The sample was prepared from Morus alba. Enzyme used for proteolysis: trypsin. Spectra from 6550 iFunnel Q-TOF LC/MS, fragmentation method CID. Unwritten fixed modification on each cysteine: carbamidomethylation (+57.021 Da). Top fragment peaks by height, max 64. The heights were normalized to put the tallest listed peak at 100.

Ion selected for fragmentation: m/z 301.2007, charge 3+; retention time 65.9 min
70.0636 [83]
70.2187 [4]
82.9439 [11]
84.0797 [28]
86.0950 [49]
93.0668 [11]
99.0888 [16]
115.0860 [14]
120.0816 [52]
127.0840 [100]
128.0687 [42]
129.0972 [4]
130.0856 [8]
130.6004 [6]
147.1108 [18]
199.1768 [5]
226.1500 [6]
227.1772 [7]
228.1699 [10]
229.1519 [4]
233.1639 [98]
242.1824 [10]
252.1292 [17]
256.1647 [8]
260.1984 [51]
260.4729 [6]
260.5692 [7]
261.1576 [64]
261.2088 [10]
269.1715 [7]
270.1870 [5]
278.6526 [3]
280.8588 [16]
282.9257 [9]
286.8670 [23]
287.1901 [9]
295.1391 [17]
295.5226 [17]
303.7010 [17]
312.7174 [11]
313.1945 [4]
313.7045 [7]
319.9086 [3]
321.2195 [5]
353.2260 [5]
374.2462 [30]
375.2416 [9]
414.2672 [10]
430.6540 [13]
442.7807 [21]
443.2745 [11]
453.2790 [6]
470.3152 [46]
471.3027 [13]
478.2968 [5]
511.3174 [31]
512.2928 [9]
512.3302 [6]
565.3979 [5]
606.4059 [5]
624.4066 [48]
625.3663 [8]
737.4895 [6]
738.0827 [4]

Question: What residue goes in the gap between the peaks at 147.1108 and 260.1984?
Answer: They sit 113.0876 apart, and that matches leucine or isoleucine (L/I) (residue mass 113.0841).

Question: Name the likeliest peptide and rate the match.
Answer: FLLPK[+43.0058]LK (strong)

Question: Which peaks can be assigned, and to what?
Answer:
m/z 70.0636: Imm-P
m/z 84.0797: Imm-K-NH3
m/z 86.0950: Imm-L/I
m/z 120.0816: Imm-F
m/z 130.0856: y1-NH3
m/z 130.6004: y2(2+)
m/z 147.1108: y1
m/z 233.1639: a2
m/z 256.1647: y4-NH3(2+)
m/z 260.1984: y2
m/z 261.1576: b2
m/z 295.5226: parent-NH3(3+)
m/z 313.1945: b5-NH3(2+)
m/z 321.2195: y5(2+)
m/z 374.2462: b3
m/z 414.2672: y3-NH3
m/z 453.2790: b4-H2O
m/z 471.3027: b4
m/z 511.3174: y4-NH3
m/z 624.4066: y5-NH3
m/z 625.3663: b5-NH3
m/z 737.4895: y6-NH3

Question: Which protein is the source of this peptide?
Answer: Translationally-controlled tumor protein homolog (L484_023512, W9RVE9, Morus notabilis), residues 120 to 126.

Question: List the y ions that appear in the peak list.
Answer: y1, y2 and y5.